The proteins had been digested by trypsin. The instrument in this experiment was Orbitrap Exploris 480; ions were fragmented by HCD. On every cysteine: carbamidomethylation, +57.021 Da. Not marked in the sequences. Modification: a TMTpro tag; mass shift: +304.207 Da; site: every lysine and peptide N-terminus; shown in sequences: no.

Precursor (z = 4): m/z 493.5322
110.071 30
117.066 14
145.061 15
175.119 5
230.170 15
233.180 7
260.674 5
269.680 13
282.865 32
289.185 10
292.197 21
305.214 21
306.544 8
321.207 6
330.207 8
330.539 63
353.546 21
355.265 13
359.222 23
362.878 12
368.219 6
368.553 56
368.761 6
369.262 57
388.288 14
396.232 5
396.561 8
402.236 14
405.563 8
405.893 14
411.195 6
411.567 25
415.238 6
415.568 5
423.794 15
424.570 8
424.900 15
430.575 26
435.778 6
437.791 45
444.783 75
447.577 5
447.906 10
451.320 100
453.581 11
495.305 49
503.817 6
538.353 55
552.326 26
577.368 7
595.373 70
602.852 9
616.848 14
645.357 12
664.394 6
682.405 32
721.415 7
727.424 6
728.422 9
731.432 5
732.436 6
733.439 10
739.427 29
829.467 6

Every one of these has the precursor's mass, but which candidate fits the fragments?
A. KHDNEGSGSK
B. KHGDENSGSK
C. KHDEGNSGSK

Answer: A
Counting the matched b and y ions gives 17 for A, 10 for B and 12 for C.

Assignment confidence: secure, 99%
Fragment ions:
ion	m/z
immonium H	110.071
internal-GS-CO	117.066
internal-GS	145.061
y2-H2O++	260.674
y2++	269.680
y3-H2O++	289.185
b2+++	292.197
intact tag	305.214
b3+++	330.539
b4+++	368.553
b1++	369.262
b5+++	411.567
b6+++	430.575
b2++	437.791
y1	451.320
b3++	495.305
y2	538.353
b4++	552.326
y3-H2O	577.368
y3	595.373
b5++	616.848
b6++	645.357
y4-H2O	664.394
y4	682.405
y5-H2O	721.415
y5	739.427